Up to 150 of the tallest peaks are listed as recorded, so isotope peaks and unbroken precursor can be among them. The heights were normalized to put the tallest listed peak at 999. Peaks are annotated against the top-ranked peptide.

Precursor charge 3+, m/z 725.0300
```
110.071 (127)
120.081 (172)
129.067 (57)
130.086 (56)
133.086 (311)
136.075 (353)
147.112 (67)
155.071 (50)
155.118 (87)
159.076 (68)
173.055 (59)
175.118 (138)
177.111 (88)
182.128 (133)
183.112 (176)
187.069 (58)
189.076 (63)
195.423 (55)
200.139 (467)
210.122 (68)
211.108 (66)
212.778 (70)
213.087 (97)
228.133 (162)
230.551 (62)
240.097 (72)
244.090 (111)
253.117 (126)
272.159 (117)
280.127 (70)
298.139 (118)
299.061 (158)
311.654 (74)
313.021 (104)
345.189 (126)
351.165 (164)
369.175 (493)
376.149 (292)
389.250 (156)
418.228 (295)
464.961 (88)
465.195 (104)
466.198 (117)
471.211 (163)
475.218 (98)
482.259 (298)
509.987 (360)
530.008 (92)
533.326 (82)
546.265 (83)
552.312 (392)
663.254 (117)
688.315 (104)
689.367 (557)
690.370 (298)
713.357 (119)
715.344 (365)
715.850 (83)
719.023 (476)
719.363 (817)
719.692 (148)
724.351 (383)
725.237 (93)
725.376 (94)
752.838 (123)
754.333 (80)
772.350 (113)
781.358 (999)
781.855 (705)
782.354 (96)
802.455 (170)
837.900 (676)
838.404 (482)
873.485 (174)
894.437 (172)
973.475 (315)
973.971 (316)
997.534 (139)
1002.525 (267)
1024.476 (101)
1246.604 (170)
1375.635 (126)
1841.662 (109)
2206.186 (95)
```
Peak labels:
- 175.12: y1
- 389.25: y3
- 552.31: y4
- 689.37: y5
- 345.19: y5^2
- 802.46: y6
- 873.49: y7
- 1002.53: y8
- 1246.60: y10
- 1375.64: y11
- 688.32: y11^2
- 752.84: y12^2
- 781.36: y13^2
- 837.90: y14^2
- 894.44: y15^2
- 973.48: y17^2
- 228.13: b2
- 772.35: y13-H2O^2
- 210.12: b2-H2O
- 211.11: b2-NH3
- 298.14: b3-NH3
- 369.18: b4-NH3
- 482.26: b5-NH3
- 1024.48: b10-H2O
- 200.14: a2
- 719.02: precursor-H2O^3
- 719.36: precursor-NH3^3
- 159.08: SA internal
- 187.07: GE internal
- 272.16: SAL internal
- 110.07: immonium H
- 136.08: immonium Y
- 690.37: y5 isotope
- 719.69: precursor-NH3^3 isotope
- 781.86: y13^2 isotope
- 782.35: y13^2 2nd isotope
- 838.40: y14^2 isotope
- 973.97: y17^2 isotope
Candidate sequences:
1. QVSALLGEEDEEALHYLTR | very strong, 99%
Mods: none
Molecular formula: C94H149N25O34
Theoretical neutral mass: 2172.0699 Da
Precursor mass error: -0.8 ppm
Share of listed intensity explained: 64%
Backbone bonds with an ion: 14 of 18
Protein match: Protein SET (SET, Q01105)
Residues: 104-122
Species: Homo sapiens
Order not shown by the fragments: Q1-V2, S3-A4, D10-E11, L17-T18

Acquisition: Species of origin: Homo sapiens. Fragmentation type: HCD.